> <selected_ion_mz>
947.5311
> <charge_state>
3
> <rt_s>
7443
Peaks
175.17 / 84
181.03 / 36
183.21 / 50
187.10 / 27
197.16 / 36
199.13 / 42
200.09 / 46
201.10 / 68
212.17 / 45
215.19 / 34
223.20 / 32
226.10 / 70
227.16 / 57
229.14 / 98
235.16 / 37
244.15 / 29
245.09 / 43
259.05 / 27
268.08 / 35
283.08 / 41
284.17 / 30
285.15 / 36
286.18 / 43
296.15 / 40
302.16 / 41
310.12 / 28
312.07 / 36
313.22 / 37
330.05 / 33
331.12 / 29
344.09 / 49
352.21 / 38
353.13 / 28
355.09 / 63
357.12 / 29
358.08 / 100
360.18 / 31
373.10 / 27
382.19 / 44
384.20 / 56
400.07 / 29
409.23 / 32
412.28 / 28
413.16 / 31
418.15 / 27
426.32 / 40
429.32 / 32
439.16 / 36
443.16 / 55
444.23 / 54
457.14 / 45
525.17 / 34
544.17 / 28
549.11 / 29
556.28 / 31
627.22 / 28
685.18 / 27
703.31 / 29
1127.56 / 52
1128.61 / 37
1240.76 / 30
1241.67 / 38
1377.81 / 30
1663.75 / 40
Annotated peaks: y1 +R = 175.17 | y4 +QLK = 544.17 | y10 = 1127.56 | y11 +I = 1240.76 | y12 +H = 1377.81 | b2 +ID = 229.14 | b3 +E = 358.08 | b4 +V = 457.14 | b5 +V = 556.28 | y2-H2O = 285.15 | b4-H2O = 439.16 | a2 = 201.10 | a3 = 330.05 | a6 = 627.22 | y10+i = 1128.61
Likeliest peptide: IDEVVVFHPLGEQHIASIAQIQLKR
Certainty: 90%
Molecular formula: C129H210N36O36; Precursor mass error: +0.2 ppm; Source protein: Chaperone protein ClpB (clpB, P63285); Protein positions: 757-781; Organism: Escherichia coli; Measured neutral mass: 2839.571 Da; Residues whose order the peaks leave open: I1-D2, V6-Q13, A16-I21, Q22-K24

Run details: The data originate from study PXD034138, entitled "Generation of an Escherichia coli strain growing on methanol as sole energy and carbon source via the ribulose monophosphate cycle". The sample originates from Escherichia coli. The sample was digested using trypsin. The data come from Orbitrap Fusion Lumos. Low-resolution MS/MS; allow 0.5 m/z on fragment masses.